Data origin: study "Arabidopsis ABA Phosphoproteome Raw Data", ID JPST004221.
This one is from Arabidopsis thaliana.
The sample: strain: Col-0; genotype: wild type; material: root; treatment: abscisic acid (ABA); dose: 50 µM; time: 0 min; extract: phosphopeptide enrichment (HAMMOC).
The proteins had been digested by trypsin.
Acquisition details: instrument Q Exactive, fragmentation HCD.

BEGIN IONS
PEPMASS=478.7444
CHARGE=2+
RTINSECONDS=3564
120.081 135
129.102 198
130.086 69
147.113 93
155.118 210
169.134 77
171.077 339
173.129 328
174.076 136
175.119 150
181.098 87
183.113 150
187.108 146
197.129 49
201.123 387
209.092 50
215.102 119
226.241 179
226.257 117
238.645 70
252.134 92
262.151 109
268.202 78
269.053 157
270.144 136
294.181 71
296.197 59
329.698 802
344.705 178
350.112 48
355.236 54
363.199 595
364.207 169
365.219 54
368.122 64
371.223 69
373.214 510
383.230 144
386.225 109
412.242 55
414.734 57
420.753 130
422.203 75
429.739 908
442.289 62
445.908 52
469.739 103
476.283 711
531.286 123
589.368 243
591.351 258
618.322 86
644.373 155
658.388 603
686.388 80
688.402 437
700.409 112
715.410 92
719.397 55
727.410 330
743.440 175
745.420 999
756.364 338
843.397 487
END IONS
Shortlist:
1) ISS[Phospho]LLTSR [50%]
2) ISS[Phospho]IITSR [50%]
Mass alone cannot separate the I and L versions.
Neutral mass: 955.474 Da
Marked peaks (first sequence):
a2 173.129
y1 175.119
b2-H2O 183.113
b2 201.123
y4++ 238.645
y2 262.151
b3-H3PO4 270.144
y6-H3PO4++ 329.698
b3-H2O 350.112
y3 363.199
b3 368.122
y7-H3PO4++ 373.214
b4-H3PO4 383.230
y7++ 422.203
prec-H2O++ 469.739
y4 476.283
y5 589.368
y6-H3PO4 658.388
y7-H3PO4 745.420
y6 756.364
y7 843.397